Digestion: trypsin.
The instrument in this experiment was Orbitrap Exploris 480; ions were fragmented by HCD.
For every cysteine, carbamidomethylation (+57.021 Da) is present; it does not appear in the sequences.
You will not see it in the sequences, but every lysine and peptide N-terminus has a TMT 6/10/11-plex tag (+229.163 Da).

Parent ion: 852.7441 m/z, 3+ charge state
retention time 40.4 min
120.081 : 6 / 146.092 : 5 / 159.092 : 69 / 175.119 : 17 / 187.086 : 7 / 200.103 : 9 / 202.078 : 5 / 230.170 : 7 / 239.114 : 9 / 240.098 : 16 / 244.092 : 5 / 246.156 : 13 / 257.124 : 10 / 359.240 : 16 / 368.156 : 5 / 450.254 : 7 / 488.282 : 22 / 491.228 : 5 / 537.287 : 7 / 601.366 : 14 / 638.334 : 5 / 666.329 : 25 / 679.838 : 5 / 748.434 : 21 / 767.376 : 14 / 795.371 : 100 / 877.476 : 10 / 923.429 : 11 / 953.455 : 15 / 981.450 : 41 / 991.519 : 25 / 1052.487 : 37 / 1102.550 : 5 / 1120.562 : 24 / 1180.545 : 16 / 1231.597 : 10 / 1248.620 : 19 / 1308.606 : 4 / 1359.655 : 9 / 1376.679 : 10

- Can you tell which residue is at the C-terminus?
  R (arginine).

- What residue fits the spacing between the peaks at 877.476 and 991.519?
  Gap: 114.043 | Match: asparagine (N) | Residue mass: 114.043

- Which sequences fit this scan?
  GYSEEWAQQQENEFIELAR [0.99]

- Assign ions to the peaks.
  y1 175.12, y2 246.16, y3 359.24, y4 488.28, y5 601.37, y6 748.43, y7 877.48, y8 991.52, y9 1120.56, y10 1248.62, y11 1376.68, b2 450.25, b3 537.29, b4 666.33, b5 795.37, b6 981.45, b7 1052.49, b8 1180.55, b9 1308.61, y9-H2O 1102.55, y10-NH3 1231.60, y11-NH3 1359.66, y11-H2O(2+) 679.84, a4 638.33, a5 767.38, a6 953.46, AQ internal 200.10, EN internal 244.09, QQ internal 257.12, F immonium 120.08, W immonium 159.09, whole tag 230.17

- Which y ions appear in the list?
  y1, y2, y3, y4, y5, y6, y7, y8, y9, y10 and y11.

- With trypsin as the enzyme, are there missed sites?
  Missed cleavages: none.

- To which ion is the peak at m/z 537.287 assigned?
  The peak at m/z 537.287 belongs to b3, i.e. the first 3 residues (GYS), charge 1+.